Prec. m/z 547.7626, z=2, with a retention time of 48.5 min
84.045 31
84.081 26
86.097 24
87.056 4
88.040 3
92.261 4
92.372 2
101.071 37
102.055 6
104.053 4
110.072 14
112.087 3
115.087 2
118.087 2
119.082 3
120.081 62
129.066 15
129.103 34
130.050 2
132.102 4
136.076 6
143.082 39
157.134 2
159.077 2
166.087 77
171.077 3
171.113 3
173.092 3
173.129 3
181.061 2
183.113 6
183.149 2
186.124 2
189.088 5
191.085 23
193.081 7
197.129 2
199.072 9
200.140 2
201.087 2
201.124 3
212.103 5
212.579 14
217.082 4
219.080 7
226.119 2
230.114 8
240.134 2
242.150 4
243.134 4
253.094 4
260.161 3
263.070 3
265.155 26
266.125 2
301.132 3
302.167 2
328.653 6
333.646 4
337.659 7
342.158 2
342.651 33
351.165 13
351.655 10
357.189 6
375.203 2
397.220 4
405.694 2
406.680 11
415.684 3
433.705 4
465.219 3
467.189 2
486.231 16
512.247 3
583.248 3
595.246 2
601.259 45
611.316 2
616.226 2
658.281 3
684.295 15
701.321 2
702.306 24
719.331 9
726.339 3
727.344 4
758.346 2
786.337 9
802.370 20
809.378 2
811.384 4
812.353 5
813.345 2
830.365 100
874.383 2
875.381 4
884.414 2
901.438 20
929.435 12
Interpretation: REAEDTQVF [high]
Chemical formula: C46H71N13O18
Precursor error: +6.1 ppm
From protein: Proline-rich AKT1 substrate 1 (AKT1S1, Q96B36)
Location: 228-236
Species: Homo sapiens
Neutral mass: 1093.511 Da
Stretches of unproven order: R1-A3
Fragment assignments: 830.365 (b7) | 166.087 (y1) | 120.081 (immonium F) | 601.259 (b5) | 101.071 (immonium Q) | 342.651 (b6-H2O^2) | 84.045 (immonium E-H2O) | 265.155 (y2) | 702.306 (b6) | 901.438 (a8) | 802.370 (a7) | 486.231 (b4) | 684.295 (b6-H2O) | 929.435 (b8) | 406.680 (b7-H2O^2) | 351.655 (b6^2) | 199.072 (internal DT-H2O) | 230.114 (internal TQ) | 357.189 (b3) | 102.055 (immonium E) | 212.103 (internal TQ-H2O) | 189.088 (internal DT-CO) | 812.353 (b7-H2O) | 217.082 (internal DT) | 465.219 (b8^2) | 112.087 (immonium R-NH3) | 173.092 (internal EA-CO) | 415.684 (b7^2) | 301.132 (b5^2) | 88.040 (immonium D) | 583.248 (b5-H2O) | 375.203 (y3-H2O) | 813.345 (b7-NH3) | 201.087 (internal EA)
Apparently also in the isolation window: SMM[+15.9949]DVDHQI [z=2] - 132.102 (y1) | 219.080 (b2) | 260.161 (y2) | 397.220 (y3) | 512.247 (y4) | 611.316 (y5) | 726.339 (y6)

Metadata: The sample was sourced from Homo sapiens. Conditions of this sample: strain: HAP1; material: cultured cells; extract: HLA class I immunopeptides (W6/32 immunoprecipitation). Which protease was used? None; the peptides were measured undigested. Acquisition details: instrument Q Exactive HF, fragmentation HCD.